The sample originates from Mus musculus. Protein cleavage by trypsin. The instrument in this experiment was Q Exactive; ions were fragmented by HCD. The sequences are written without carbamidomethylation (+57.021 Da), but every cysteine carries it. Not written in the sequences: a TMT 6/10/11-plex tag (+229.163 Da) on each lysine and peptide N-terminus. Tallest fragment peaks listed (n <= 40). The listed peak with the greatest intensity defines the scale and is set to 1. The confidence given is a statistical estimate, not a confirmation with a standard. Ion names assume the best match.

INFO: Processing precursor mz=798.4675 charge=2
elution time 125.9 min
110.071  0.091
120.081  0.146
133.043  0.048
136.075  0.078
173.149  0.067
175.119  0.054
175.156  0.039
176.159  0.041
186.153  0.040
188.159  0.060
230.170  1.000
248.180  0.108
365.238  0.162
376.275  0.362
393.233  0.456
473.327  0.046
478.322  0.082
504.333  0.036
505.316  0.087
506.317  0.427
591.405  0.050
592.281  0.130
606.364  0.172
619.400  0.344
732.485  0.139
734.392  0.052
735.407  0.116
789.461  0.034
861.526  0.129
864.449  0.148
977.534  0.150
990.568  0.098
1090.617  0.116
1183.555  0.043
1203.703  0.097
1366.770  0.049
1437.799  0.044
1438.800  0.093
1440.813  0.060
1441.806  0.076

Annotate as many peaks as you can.
- 230.170: cleaved tag
- 393.233: b1
- 506.317: b2
- 376.275: y1
- 619.400: b3
- 606.364: y3
- 365.238: a1
- 977.534: y6
- 864.449: y5
- 732.485: b4
- 861.526: b5
- 735.407: y4
- 1090.617: y7
- 990.568: b6
- 1203.703: y8
- 505.316: y2
- 478.322: a2
- 136.075: imm. Y
- 591.405: a3
- 789.461: prec-H2O^2

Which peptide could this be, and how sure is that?
YLLLEETEK (secure, 99%)

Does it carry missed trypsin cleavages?
Missed sites: 0.

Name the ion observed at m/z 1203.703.
At m/z 1203.703: y8, corresponding to the last 8 residues (LLLEETEK), charge 1+.